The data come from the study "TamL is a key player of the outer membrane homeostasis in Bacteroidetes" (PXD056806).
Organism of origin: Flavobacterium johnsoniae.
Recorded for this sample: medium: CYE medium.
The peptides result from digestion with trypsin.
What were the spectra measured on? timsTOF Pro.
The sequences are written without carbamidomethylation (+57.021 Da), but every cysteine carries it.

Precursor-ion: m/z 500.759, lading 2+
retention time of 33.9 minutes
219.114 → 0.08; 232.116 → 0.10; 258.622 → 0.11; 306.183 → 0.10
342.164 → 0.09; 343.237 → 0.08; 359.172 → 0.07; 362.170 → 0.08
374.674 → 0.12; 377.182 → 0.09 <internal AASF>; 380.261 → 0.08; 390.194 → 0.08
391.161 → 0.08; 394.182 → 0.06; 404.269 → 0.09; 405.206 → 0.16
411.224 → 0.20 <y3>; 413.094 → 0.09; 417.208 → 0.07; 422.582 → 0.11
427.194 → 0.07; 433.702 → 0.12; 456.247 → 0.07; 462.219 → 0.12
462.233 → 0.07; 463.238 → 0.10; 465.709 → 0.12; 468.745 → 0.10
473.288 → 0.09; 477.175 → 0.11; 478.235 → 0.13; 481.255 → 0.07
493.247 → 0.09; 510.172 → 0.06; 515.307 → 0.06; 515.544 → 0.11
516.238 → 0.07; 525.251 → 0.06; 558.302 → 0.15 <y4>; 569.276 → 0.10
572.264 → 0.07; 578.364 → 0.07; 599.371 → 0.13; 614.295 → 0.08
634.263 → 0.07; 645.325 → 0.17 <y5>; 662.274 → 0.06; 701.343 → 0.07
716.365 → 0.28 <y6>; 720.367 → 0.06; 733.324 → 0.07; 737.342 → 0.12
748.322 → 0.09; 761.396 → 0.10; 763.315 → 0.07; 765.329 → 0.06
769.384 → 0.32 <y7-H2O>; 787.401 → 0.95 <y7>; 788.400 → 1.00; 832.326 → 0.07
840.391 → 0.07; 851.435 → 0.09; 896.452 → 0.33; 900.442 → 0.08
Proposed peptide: NVAASFTYK
How sure: 0.99
Close rivals: none
Formula: C46H69N11O14
Theoretical neutral mass: 999.5025 Da
Share of listed intensity explained: 26%
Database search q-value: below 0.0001
Organism: Flavobacterium johnsoniae
Measured neutral mass: 999.503 Da
Order not shown by the fragments: N1-V2, T7-K9